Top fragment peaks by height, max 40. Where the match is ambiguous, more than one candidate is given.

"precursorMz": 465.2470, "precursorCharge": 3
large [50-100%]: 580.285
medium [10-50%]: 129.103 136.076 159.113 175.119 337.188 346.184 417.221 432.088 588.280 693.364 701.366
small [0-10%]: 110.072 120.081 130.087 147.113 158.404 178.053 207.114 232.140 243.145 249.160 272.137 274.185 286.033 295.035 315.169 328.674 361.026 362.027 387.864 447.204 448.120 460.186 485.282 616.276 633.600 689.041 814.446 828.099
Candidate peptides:
1. LKADC[+57.0215]LLYANGR | very strong
Calculated monoisotopic mass: 1392.7184 Da; Precursor mass error: +0.6 ppm; Intensity explained: 63%; Backbone bonds with an ion: 7 of 11; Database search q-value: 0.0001; From protein: Soluble pyridine nucleotide transhydrogenase (sthA, Q8X727); Organism: Escherichia coli; Observed mass: 1392.719 Da
Explained peaks: imm. Y = 136.08; y1 = 175.12; y2 = 232.14; int KAD = 315.17; y3 = 346.18; y4 = 417.22; int ADC[+57.0215]L = 460.19; y5 = 580.29; b5 = 588.28; y6 = 693.36; b6 = 701.37; b7 = 814.45

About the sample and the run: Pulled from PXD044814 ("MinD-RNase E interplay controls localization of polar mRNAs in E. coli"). Organism(s): Escherichia coli. Recorded for this sample: strain: chi1488 (minicell-producing); material: minicells (cell poles); extract: anti-GFP pull-down of MS2-GFP-bound RNA, on-bead tryptic digest. The proteins were cleaved with trypsin. What were the spectra measured on? Q Exactive Plus. Where isotope peaks gave a fragment's charge, it was converted to its singly charged m/z.